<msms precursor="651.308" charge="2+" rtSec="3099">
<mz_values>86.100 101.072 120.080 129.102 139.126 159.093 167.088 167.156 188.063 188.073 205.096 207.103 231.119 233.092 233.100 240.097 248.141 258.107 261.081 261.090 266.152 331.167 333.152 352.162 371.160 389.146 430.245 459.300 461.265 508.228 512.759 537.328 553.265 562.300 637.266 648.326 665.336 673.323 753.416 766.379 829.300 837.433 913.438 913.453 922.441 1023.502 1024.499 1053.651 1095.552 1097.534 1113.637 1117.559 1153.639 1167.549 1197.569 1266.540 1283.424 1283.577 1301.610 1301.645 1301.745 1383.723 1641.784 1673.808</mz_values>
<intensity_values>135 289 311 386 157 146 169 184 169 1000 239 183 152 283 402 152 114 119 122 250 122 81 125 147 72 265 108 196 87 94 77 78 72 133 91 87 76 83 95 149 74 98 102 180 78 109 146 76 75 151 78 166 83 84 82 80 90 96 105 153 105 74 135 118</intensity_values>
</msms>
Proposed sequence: MEQFTKANFW
Match confidence: 0.99
Formula: C61H84N14O16S | Protein: Histone-arginine methyltransferase CARM1 (CARM1, Q86X55) | Protein positions: 304-313 | Species: Homo sapiens | Precursor neutral mass: 1300.601 Da | Residues the ladder does not order: M1-E2, K6-N8
Labelled peaks:
ion	m/z
imm(F)	120.080
imm(W)	159.093
y1	205.096
a2	233.092
b2	261.090
int(ANF)	333.152
y2	352.162
b3	389.146
b5	637.266
y5	665.336
y6	766.379
y7	913.453
y8-H2O	1023.502
y8-NH3	1024.499

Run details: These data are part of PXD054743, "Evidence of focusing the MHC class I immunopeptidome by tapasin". The biological material was derived from Homo sapiens. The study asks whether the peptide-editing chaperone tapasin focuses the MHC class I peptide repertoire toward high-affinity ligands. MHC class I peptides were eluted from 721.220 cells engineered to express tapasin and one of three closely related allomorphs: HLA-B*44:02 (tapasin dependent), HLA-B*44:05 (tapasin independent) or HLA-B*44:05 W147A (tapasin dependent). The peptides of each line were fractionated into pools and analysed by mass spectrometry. The sample: strain: LCL 721.220; material: B-lymphoblast cell line; genotype: HLA-B*44:02 with tapasin; extract: MHC class I immunoaffinity purified peptides, acid eluted; fraction: 5. Digestion enzyme: none used. Run on TripleTOF 5600.